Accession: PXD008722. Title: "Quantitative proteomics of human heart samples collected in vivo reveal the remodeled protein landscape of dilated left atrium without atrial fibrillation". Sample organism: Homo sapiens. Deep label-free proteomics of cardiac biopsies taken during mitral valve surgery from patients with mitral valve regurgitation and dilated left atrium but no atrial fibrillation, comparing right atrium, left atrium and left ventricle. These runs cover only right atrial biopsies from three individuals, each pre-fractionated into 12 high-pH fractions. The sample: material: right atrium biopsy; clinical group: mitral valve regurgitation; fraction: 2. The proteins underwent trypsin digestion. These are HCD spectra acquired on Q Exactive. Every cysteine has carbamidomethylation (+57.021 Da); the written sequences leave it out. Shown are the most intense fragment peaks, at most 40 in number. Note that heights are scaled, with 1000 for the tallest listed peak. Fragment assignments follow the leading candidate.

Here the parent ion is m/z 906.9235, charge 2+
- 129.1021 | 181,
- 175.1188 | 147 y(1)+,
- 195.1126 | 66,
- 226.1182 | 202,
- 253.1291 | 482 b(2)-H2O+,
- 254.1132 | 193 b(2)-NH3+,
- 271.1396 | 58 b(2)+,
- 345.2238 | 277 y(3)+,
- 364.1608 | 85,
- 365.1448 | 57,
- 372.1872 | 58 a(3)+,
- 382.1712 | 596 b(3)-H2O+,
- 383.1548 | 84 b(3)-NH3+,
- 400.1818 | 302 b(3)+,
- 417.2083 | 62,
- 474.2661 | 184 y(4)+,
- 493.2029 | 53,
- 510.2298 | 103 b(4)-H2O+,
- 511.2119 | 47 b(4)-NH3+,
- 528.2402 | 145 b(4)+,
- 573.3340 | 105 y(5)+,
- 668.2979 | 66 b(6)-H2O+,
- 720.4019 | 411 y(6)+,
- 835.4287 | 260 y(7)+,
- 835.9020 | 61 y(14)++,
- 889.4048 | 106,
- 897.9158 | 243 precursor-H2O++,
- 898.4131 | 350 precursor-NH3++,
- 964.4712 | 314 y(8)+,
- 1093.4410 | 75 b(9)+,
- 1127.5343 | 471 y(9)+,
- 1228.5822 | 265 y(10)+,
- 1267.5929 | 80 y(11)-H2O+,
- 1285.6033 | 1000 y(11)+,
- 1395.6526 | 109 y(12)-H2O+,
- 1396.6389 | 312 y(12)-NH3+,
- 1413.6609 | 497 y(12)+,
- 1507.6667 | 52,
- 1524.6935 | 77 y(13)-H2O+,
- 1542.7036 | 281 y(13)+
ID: [Formyl]-NKEQGTYEDFVEGLR
How sure: 90%
PTMs: formylation on the N-terminus
Chemical formula: C78H117N21O29
Theoretical neutral mass: 1811.8326 Da
Bond coverage: 13 of 14
From protein: Myosin light chain 4 (MYL4, P12829)
Location: 126-140
Organism: Homo sapiens
Neutral mass: 1811.832 Da